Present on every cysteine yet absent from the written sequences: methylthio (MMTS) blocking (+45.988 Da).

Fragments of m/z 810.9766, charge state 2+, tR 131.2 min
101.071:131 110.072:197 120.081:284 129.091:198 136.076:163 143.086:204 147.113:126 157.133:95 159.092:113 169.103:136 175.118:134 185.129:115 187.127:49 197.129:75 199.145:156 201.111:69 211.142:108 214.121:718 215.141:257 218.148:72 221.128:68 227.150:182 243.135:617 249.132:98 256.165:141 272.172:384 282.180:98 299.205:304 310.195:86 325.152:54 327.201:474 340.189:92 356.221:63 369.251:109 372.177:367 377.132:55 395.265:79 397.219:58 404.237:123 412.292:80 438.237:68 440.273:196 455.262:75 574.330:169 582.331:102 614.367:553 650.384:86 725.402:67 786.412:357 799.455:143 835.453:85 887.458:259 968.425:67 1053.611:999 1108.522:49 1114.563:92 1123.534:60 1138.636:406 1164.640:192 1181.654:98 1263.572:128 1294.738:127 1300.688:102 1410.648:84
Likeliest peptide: AAALLQPTLQPLWAK, secure, 99%
Formula: C77H125N19O19 | Theoretical neutral mass: 1619.9399 Da | Intensity explained: 37% | Cleavages seen: 8 of 14 | Source protein: Transmembrane protein 214 (TMEM214, A0A8V0XVN2) | Protein positions: 543-557 | Measured neutral mass: 1619.939 Da
Fragment annotation: 1053.611 [y9], 214.121 [b3], 614.367 [y5], 327.201 [b4], 1164.640 [y10-NH3], 256.165 [internal-AAL], 101.071 [imm Q], 1294.738 [y11], 147.113 [y1], 404.237 [y3], 159.092 [imm W], 369.251 [internal-AALL], 582.331 [y10-H2O^2], 1181.654 [y10], 650.384 [internal-PTLQPL], 218.148 [y2], 725.402 [y6-NH3]
Probably co-isolated: LEICNLTPDALQSR/2 at m/z 809.90, with 175.118 [y1], 243.135 [b2], 356.221 [b3], 574.330 [y5], 786.412 [y7], 887.458 [y8]

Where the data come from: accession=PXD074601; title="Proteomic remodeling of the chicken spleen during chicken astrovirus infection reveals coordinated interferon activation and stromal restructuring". The sample comes from Gallus gallus. Proteolytic enzyme: trypsin. Tandem mass spectra were obtained on Q Exactive.